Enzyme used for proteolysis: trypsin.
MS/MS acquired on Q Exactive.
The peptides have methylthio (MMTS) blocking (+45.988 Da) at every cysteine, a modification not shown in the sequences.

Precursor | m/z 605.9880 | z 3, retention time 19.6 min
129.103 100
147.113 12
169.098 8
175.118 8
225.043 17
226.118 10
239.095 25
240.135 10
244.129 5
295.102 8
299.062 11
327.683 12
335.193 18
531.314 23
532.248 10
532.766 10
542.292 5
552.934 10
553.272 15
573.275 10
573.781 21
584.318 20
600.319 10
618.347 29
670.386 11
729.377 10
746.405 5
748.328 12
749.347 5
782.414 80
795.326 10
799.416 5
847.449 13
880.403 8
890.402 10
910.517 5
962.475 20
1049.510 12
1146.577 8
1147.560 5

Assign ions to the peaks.
129.103 → y1-18
147.113 → y1
226.118 → b2-17
335.193 → y3
531.314 → y5
573.781 → y11(2+)
618.347 → y6
670.386 → b6
729.377 → y7-17
746.405 → y7
847.449 → y8
962.475 → y9
1049.510 → y10
1146.577 → y11

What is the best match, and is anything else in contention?
KNAKDIPSDTQSPVSTK
P(correct): 99%
Could also be: n/a

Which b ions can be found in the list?
b6.

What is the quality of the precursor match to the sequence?
The theoretical m/z is 605.9864, which gives an error of +2.6 ppm.

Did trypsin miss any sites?
2 skipped, after K1 and K4.